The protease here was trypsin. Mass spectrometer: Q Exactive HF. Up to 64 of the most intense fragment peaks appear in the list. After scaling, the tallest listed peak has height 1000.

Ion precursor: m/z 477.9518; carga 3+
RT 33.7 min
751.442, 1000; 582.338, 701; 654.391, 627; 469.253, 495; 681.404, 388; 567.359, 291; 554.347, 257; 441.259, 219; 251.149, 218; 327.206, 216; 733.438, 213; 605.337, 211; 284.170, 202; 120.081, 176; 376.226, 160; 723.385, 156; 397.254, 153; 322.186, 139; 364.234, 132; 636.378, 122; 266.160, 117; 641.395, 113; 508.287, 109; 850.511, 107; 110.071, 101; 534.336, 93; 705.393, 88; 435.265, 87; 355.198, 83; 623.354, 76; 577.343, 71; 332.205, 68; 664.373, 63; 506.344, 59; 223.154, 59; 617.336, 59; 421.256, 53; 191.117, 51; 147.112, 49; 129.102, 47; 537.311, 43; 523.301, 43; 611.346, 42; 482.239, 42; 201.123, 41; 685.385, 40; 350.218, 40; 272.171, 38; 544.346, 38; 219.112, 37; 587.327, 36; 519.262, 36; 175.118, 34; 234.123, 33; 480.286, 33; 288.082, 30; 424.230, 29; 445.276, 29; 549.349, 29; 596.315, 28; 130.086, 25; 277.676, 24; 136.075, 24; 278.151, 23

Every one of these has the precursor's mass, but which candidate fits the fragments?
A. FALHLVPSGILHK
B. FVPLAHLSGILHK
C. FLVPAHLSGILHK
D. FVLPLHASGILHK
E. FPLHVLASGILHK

Answer: A

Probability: 99%
Identified fragments: 147.112 -> y1 +K; 284.170 -> y2 +H; 397.254 -> y3 +L; 567.359 -> y5 +GI; 654.391 -> y6 +S; 751.442 -> y7 +P; 376.226 -> y7++; 850.511 -> y8 +V; 219.112 -> b2 +FA; 469.253 -> b4 +LH; 582.338 -> b5 +L; 681.404 -> b6 +V; 129.102 -> y1-H2O; 130.086 -> y1-NH3; 266.160 -> y2-H2O; 636.378 -> y6-H2O; 733.438 -> y7-H2O; 332.205 -> b6-H2O++; 191.117 -> a2; 441.259 -> a4; 223.154 -> LH-CO internal; 251.149 -> LH internal; 322.186 -> ALH internal; 350.218 -> HLV internal; 355.198 -> PSGI internal; 364.234 -> LHL internal; 421.256 -> GILH internal; 605.337 -> PSGILH internal; 110.071 -> immonium H; 120.081 -> immonium F